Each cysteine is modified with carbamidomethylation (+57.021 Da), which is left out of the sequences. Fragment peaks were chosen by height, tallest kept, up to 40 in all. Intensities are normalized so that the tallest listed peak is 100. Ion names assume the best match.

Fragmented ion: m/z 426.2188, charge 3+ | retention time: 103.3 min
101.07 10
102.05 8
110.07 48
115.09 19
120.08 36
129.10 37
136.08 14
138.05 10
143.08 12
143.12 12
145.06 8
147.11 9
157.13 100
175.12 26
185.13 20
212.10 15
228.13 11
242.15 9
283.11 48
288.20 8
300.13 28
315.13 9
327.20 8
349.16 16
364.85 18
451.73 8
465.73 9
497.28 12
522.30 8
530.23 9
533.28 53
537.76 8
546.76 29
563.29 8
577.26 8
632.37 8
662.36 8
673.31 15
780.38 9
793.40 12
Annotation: 300.13 -> y3 +HGS; 530.23 -> y5 +VM; 780.38 -> y7 +HL; 546.76 -> y10^2 +PNT; 364.85 -> y10^3; 185.13 -> b2 +AI; 145.06 -> y2-H2O; 537.76 -> y10-H2O^2; 157.13 -> a2; 563.29 -> int PNTHL; 662.36 -> int PNTHLV; 110.07 -> immonium H
Best match: AIPNTHLVMHGS
Est. probability: 0.65
Next best: other (confidence 0.35)
Measured neutral mass: 1275.635 Da

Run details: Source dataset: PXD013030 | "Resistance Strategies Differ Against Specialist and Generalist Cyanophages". Proteins were cut into peptides with trypsin. Acquired on Q Exactive with HCD.